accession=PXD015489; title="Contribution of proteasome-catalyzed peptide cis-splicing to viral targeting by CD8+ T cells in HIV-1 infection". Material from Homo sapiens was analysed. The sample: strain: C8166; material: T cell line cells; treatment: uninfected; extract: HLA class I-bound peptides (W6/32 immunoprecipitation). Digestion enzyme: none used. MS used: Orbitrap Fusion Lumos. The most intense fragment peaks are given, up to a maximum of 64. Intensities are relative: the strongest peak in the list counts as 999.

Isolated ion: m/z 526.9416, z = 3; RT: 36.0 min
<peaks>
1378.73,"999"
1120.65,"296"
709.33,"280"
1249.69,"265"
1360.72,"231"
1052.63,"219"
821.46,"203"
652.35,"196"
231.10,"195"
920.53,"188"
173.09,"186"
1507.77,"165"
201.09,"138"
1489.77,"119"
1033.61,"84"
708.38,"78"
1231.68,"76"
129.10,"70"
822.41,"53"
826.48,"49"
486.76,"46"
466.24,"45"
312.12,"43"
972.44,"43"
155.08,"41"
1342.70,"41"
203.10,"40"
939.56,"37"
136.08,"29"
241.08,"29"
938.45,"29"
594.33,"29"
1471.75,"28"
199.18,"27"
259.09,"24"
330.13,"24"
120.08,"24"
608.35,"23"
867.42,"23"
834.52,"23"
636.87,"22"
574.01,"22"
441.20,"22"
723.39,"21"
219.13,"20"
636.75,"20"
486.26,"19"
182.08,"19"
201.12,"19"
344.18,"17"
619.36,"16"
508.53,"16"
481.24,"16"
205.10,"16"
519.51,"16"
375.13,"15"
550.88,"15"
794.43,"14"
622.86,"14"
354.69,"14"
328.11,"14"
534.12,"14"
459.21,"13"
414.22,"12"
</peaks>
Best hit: AEEESLVLNKGRAY [very high, 99%]
Chemical formula: C68H111N19O24; Precursor mass error: -1.2 ppm; Matched intensity: 68%; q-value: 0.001; Protein match: Nuclear pore complex protein Nup88 (NUP88, Q99567)
Fragment matches: y_1 at 182.08; y_4 at 466.24; y_5 at 594.33; y_6 at 708.38; y_6++ at 354.69; y_7 at 821.46; y_8 at 920.53; y_9 at 1033.61; y_10 at 1120.65; y_11 at 1249.69; y_12 at 1378.73; y_13 at 1507.77; b_2 at 201.09; b_3 at 330.13; y_11-H2O at 1231.68; y_12-H2O at 1360.72; y_13-H2O at 1489.77; b_3-H2O at 312.12; a_2 at 173.09; internal-SL at 201.12; internal-EE-CO at 231.10; internal-EE-H2O at 241.08; internal-EE at 259.09; internal-EESL at 459.21; Y immonium at 136.08